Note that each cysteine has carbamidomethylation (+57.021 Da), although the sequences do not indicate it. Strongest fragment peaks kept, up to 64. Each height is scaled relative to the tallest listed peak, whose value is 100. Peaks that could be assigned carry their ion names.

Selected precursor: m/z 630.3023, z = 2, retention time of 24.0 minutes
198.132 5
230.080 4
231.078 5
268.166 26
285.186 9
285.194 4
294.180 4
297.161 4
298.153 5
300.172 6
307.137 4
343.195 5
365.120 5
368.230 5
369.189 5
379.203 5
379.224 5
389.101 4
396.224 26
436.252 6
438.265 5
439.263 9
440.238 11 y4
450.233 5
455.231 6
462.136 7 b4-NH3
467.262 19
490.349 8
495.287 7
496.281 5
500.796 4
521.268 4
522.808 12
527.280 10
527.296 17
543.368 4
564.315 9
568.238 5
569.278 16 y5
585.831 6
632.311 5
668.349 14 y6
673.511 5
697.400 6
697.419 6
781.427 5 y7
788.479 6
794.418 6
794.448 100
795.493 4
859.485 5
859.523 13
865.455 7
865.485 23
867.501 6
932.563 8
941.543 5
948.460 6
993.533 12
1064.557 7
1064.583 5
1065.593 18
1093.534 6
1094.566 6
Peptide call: FGCNLVEAGHR
Confidence in the match: fairly high, 90%
Alternatives: none in contention
Modified residues: only the fixed ones
Calculated mass: 1258.5877 Da
Mass error: +1.9 ppm
Cleavages seen: 4 of 10
Protein's organism: Caulobacter vibrioides
Observed mass: 1258.590 Da
Stretches of unproven order: F1-N4, A8-R11

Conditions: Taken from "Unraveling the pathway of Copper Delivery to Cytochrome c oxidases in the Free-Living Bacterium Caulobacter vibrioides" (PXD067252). The sample analysed here came from Caulobacter vibrioides NA1000. The peptides come from proteins digested with trypsin. Measured on timsTOF Pro.